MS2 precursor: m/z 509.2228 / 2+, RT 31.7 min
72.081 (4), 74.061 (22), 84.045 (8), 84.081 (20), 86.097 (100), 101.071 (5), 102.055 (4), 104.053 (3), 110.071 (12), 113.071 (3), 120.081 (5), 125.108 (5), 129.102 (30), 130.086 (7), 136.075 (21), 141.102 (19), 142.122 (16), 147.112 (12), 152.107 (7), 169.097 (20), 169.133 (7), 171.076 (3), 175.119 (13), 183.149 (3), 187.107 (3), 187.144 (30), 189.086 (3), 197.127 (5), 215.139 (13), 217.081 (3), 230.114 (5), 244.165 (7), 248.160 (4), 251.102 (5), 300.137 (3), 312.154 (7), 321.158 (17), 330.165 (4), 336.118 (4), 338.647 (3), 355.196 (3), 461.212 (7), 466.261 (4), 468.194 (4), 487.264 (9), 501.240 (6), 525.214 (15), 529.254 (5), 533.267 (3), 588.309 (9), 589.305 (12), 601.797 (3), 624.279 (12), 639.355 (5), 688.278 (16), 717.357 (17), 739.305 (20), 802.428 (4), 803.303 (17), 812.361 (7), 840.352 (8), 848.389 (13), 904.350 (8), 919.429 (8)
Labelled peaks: 147.11: y1, 321.16: y2, 468.19: y3, 525.21: y4, 688.28: y5, 803.30: y6, 904.35: y7, 215.14: b2, 330.17: b3, 129.10: y1-18, 130.09: y1-17, 624.28: y5-64, 739.31: y6-64, 840.35: y7-64, 197.13: b2-18, 312.15: b3-18, 187.14: a2, 189.09: int. TD-28, 217.08: int. TD, 336.12: int. DYG, 74.06: imm. T, 84.08: imm. K-17, 86.10: imm. L/I, 104.05: imm. M, 136.08: imm. Y
Candidate peptides: {"LTDYGM(ox)C(pam)K": "90%"}
Chemical formula: C42H68N10O15S2
Observed mass: 1016.431 Da
Residues whose order the peaks leave open: none

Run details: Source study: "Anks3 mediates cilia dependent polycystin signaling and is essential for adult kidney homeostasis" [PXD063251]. The sample was taken from Mus musculus. Sample details: strain: Pkd1 flox/flox; Pax8rtTA; TetOCre; material: primary kidney cell culture; extract: anti-Anks3 immunoprecipitate, 75 kDa gel band. Enzymatic digestion was performed using trypsin. Instrument = Q Exactive Plus.